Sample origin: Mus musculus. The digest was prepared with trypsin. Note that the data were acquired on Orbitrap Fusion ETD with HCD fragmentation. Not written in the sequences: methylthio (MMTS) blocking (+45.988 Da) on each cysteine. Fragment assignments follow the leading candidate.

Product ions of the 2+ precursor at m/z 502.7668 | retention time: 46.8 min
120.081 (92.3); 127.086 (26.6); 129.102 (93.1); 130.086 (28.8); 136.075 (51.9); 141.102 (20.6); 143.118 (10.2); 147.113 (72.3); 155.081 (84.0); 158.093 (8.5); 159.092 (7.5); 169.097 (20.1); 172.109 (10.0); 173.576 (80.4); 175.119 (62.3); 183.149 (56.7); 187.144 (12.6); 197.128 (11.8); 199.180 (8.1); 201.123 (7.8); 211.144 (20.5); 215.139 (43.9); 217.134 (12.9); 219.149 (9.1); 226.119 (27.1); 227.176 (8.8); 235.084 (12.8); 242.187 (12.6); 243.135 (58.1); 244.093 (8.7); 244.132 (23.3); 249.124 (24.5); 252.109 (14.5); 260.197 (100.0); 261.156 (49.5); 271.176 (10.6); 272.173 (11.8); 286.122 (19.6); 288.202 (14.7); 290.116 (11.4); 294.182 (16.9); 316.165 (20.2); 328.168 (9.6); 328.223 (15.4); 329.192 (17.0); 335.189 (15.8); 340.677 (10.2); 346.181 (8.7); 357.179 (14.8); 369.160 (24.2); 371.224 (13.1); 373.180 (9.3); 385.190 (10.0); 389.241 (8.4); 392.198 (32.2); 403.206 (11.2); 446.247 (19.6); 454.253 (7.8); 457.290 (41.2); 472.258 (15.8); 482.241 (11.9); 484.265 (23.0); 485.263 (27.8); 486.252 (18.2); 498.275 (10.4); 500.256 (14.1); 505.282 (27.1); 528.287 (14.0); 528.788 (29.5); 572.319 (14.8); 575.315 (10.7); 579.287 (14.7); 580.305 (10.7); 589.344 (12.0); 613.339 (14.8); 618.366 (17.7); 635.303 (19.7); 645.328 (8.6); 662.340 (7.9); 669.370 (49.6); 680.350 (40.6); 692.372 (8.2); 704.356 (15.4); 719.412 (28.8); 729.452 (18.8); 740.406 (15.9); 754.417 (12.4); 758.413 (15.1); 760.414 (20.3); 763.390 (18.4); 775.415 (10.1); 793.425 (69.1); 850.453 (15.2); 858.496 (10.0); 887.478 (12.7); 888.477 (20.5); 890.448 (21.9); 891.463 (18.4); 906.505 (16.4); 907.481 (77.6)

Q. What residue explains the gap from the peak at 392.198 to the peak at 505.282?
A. Taking the difference yields 113.084, in agreement with leucine or isoleucine (L/I), residue mass 113.084.

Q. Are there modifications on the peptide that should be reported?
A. No, there is none to report.

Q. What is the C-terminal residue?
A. Residue: lysine (K).

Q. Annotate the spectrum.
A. y1 = 147.113, y2 = 261.156, y3 = 392.198, y4 = 505.282, y5 = 618.366, y6 = 719.412, y7 = 850.453, y8 = 907.481, b2 = 155.081, b3 = 286.122, b5 = 500.256, b6 = 613.339, y1-H2O = 129.102, y1-NH3 = 130.086, y2-NH3 = 244.132, y8-NH3 = 890.448, b4-H2O = 369.160, b5-H2O = 482.241, a2 = 127.086, a5 = 472.258, internal GMT = 290.116, internal MTL-H2O = 328.168, internal TLL = 328.223, internal MTL = 346.181

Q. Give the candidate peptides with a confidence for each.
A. PGMTLLMNK
ID confidence: 99%

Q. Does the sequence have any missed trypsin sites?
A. Zero.

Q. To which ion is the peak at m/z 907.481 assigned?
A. That peak, m/z 907.481, is y8: the last 8 residues (GMTLLMNK), charge 1+.